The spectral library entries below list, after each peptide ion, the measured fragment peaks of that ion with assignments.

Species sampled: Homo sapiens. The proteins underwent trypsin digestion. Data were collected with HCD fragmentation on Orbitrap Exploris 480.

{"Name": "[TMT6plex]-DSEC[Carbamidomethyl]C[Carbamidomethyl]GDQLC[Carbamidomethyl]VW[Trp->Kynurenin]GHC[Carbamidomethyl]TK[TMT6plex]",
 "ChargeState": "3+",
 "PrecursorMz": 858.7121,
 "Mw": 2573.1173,
 "peak_list": [[637.354, 1.00, "y3"], [1053.381, 0.78, "b7"], [831.436, 0.66, "y5"], [1181.437, 0.54, "b8"], [230.170, 0.50, "whole tag"], [477.323, 0.48, "y2"], [721.301, 0.47, "b4"], [110.071, 0.45, "H immonium"], [561.271, 0.37, "b3"], [774.411, 0.35, "y4"], [1021.507, 0.35, "y6"], [133.043, 0.34, "C(cam) immonium"], [376.275, 0.31, "y1"], [146.060, 0.25], [387.710, 0.22, "y4²⁺"], [1294.520, 0.22, "b9"], [881.328, 0.21, "b5"], [248.181, 0.17], [1454.558, 0.16, "b10"], [938.347, 0.15, "b6"], [333.086, 0.15, "int(C[Carbamidomethyl]GD)"], [345.198, 0.14, "b1"], [1055.368, 0.13], [1004.483, 0.13, "y6-NH3"], [174.055, 0.12], [853.331, 0.11], [1280.616, 0.11, "y8"], [213.065, 0.10], [232.112, 0.10, "int(C[Carbamidomethyl]V-CO)"], [1153.438, 0.10, "a8"], [195.088, 0.10, "int(GH)"], [1120.574, 0.10, "y7"], [1003.508, 0.09, "y6-H2O"], [369.665, 0.09], [647.762, 0.09], [830.455, 0.08], [138.055, 0.08], [693.308, 0.08, "a4"], [1570.650, 0.08], [395.666, 0.08], [882.344, 0.08], [493.117, 0.07, "int(C[Carbamidomethyl]C[Carbamidomethyl]GD)"], [350.161, 0.07], [1266.545, 0.07], [1364.566, 0.07], [432.230, 0.07, "b2"], [1426.557, 0.06, "a10"], [1363.554, 0.06], [527.194, 0.06], [986.470, 0.06], [424.176, 0.06], [533.279, 0.06, "a3"], [493.741, 0.06], [1070.407, 0.06], [167.093, 0.06, "int(GH-CO)"], [244.093, 0.06, "int(DQ)"], [847.382, 0.06], [1263.605, 0.05], [416.222, 0.05, "y5²⁺"], [175.119, 0.05], [790.330, 0.05], [260.106, 0.05, "int(C[Carbamidomethyl]V)"], [1296.541, 0.05], [1052.385, 0.05]]}
Chance of being right: 90%

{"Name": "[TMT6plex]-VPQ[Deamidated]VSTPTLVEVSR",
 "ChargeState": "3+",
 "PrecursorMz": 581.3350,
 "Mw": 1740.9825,
 "peak_list": [[555.334, 1.00, "b3"], [329.238, 0.76, "b1"], [901.517, 0.58], [589.330, 0.41, "y5"], [900.515, 0.39, "y8"], [804.465, 0.34], [230.170, 0.33, "whole tag"], [490.261, 0.30, "y4"], [654.401, 0.30, "b4"], [803.461, 0.29, "y7"], [723.424, 0.28, "b5-H2O"], [702.415, 0.27, "y6"], [520.313, 0.27], [301.244, 0.22, "a1"], [519.809, 0.20], [181.097, 0.17, "int(TP-H2O)"], [199.108, 0.17, "int(TP)"], [171.112, 0.17, "int(TP-CO)"], [175.119, 0.16, "y1"], [361.219, 0.16, "y3"], [741.432, 0.16, "b5"], [110.071, 0.16], [883.503, 0.12], [120.081, 0.12], [527.342, 0.12, "a3"], [814.465, 0.11], [842.486, 0.11, "b6"], [362.217, 0.10], [227.102, 0.08, "int(PQ[Deamidated])"], [294.182, 0.08, "int(PTL-H2O)"], [222.124, 0.08], [813.452, 0.07], [882.504, 0.07, "y8-H2O"], [626.409, 0.07, "a4"], [229.118, 0.07, "int(Q[Deamidated]V)"], [213.650, 0.07], [245.125, 0.07, "y2-NH3"], [825.475, 0.06], [483.817, 0.06], [824.471, 0.06, "b6-H2O"], [1053.577, 0.05], [376.277, 0.05], [125.071, 0.05], [312.193, 0.05, "int(PTL)"], [570.345, 0.05], [262.150, 0.05, "y2"], [438.263, 0.05], [171.077, 0.05], [528.337, 0.05], [815.486, 0.04], [460.750, 0.04], [569.842, 0.04], [424.312, 0.04], [474.755, 0.04], [798.476, 0.04], [158.092, 0.04, "y1-NH3"], [411.260, 0.04, "int(PTLV)"], [439.236, 0.04], [786.461, 0.04], [326.173, 0.04, "int(PQ[Deamidated]V)"], [329.288, 0.04], [452.264, 0.04], [423.813, 0.04], [213.160, 0.04, "int(LV)"]]}
Chance of being right: 99%

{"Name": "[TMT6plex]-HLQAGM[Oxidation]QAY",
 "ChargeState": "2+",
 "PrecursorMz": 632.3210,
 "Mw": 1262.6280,
 "peak_list": [[230.171, 1.00, "whole tag"], [368.720, 0.72, "b5²⁺"], [248.180, 0.63], [736.429, 0.61, "b5"], [227.840, 0.56], [608.369, 0.56, "b3"], [679.406, 0.46, "b4"], [367.233, 0.44, "b1"], [480.311, 0.41, "b2"], [136.076, 0.39, "Y immonium"], [883.471, 0.38, "b6"], [276.101, 0.37, "int(M[Oxidation]Q)"], [202.791, 0.33]]}
Chance of being right: 99%

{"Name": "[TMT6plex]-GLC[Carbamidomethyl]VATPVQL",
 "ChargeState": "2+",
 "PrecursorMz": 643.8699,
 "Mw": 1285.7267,
 "peak_list": [[730.409, 1.00, "b5"], [120.081, 0.92], [242.150, 0.87, "y2-H2O"], [659.373, 0.87, "b4"], [560.307, 0.81, "b3"], [376.275, 0.80], [230.170, 0.70, "whole tag"], [831.455, 0.65, "b6"], [243.133, 0.59, "y2-NH3"], [197.128, 0.56], [169.133, 0.45], [136.076, 0.43], [631.379, 0.40, "a4"], [110.071, 0.36], [787.442, 0.35], [813.447, 0.34, "b6-H2O"], [709.371, 0.28], [803.467, 0.28, "a6"], [717.473, 0.28], [601.340, 0.27], [441.756, 0.26], [248.181, 0.24], [578.813, 0.23], [400.278, 0.23, "b2"], [325.187, 0.21, "int(PVQ)"], [260.161, 0.21, "y2"], [702.418, 0.19, "a5"], [872.430, 0.18], [475.345, 0.18], [588.432, 0.17], [132.102, 0.17, "y1"], [647.428, 0.16], [816.540, 0.16], [519.812, 0.14], [477.327, 0.14], [229.119, 0.13], [284.125, 0.13], [227.851, 0.13], [280.656, 0.13], [133.043, 0.12, "C(cam) immonium"], [173.093, 0.12], [691.352, 0.12], [489.361, 0.12], [372.281, 0.12, "a2"], [171.112, 0.12], [469.300, 0.11], [546.810, 0.11], [601.833, 0.11], [315.168, 0.11], [532.308, 0.11, "a3"], [804.460, 0.11], [539.812, 0.11], [910.511, 0.10, "b7-H2O"], [807.399, 0.10], [788.431, 0.10], [628.352, 0.10], [1055.546, 0.10], [339.131, 0.10], [873.421, 0.10], [456.275, 0.09, "y4"], [492.405, 0.09], [372.395, 0.09], [422.232, 0.09], [408.238, 0.08]]}
Chance of being right: 99%

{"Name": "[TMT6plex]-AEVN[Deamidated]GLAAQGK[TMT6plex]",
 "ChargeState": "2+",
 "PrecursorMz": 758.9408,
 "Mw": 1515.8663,
 "peak_list": [[230.170, 1.00, "whole tag"], [644.346, 0.81, "b4"], [873.531, 0.68, "y7"], [430.249, 0.54, "b2"], [113.116, 0.28], [433.297, 0.27, "y2"], [1359.745, 0.26], [633.378, 0.21], [518.351, 0.20], [885.491, 0.19, "b7"], [988.565, 0.19, "y8"], [632.396, 0.18, "y4"], [301.207, 0.17, "b1"], [248.180, 0.16], [376.277, 0.16, "y1"], [529.320, 0.16, "b3"], [112.112, 0.15], [999.546, 0.14], [501.325, 0.14, "a3"], [1084.581, 0.13, "b9"], [359.215, 0.12], [561.358, 0.12, "y3"], [547.326, 0.12], [1225.666, 0.12], [1358.729, 0.12], [703.437, 0.12, "y5"], [472.298, 0.12], [402.258, 0.11, "a2"], [638.311, 0.11], [110.072, 0.10], [227.833, 0.10], [273.211, 0.10, "a1"], [701.368, 0.10, "b5"], [884.493, 0.10], [280.942, 0.10], [331.222, 0.09], [1087.605, 0.09], [814.462, 0.09, "b6"], [362.259, 0.09], [971.518, 0.08]]}
Chance of being right: 99%